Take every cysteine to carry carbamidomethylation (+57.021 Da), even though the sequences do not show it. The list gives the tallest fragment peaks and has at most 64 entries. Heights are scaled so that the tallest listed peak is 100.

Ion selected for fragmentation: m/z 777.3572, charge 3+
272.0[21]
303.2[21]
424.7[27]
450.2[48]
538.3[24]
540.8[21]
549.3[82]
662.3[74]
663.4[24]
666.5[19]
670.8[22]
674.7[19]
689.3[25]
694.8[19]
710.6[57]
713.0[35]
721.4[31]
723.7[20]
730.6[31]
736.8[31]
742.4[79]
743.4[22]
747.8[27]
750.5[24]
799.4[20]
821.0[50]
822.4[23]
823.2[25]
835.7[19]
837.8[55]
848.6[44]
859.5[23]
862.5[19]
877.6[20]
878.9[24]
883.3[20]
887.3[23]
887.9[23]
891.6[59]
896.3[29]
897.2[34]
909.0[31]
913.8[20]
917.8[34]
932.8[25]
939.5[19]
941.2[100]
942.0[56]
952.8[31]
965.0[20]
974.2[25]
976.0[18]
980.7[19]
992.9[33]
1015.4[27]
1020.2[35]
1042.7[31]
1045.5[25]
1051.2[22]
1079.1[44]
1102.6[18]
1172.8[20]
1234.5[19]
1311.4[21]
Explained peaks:
303.2	y2+
450.2	y3+
549.3	y4+
662.3	y5+
848.6	y6+
424.7	y6++
1311.4	b11+
891.6	b16++
941.2	b17++
663.4	y5+ iso1
Top hit: ALPVFCDM[Dioxidation]DTEGGGWLVFQR
Estimated probability: 0.30
Precursor neutral mass: 2329.050 Da

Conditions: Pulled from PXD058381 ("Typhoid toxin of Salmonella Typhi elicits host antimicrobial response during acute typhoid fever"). The biological material was derived from Homo sapiens. The enzyme used for digestion was trypsin. The measurements used LTQ Orbitrap Elite as the mass spectrometer and CID for fragmentation. MS2 resolution: low (0.5 m/z tolerance).